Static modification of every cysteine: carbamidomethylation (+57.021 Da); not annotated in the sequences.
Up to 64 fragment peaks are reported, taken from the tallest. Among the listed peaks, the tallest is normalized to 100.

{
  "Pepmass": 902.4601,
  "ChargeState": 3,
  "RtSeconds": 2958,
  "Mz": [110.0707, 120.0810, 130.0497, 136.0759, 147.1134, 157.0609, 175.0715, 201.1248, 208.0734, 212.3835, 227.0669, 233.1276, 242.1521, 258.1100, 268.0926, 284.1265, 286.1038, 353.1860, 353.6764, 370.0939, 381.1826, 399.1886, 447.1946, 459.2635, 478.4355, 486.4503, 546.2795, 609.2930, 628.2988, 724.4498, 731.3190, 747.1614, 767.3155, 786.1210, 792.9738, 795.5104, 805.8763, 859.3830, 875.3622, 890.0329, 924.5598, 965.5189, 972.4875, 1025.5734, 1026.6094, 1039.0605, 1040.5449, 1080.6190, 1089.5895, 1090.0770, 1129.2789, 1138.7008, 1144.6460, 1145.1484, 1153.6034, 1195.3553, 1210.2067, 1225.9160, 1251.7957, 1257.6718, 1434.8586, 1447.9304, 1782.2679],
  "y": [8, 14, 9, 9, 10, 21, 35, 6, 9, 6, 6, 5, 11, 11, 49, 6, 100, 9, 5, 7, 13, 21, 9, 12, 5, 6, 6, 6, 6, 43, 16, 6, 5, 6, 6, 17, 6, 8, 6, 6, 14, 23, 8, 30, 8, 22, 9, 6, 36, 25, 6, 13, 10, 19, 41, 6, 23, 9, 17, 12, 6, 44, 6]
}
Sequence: [Carbamyl]-DQLQTFSEEHPVLLTEAPLNPRK
Probability: 90%
Theoretical neutral mass: 2704.3820 Da
Precursor mass error: -8.7 ppm
Bond coverage: 8 of 22
What each peak is:
110.07 imm H
120.08 imm F
147.11 y1
399.19 internal TEAP
724.45 y6
792.97 y14^2+
965.52 y17^2+
1025.57 y9
1039.06 y18^2+
1089.59 y19^2+
1153.60 y20^2+

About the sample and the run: Sampled organism(s): Homo sapiens. Enzyme: trypsin. Fragmentation type: HCD.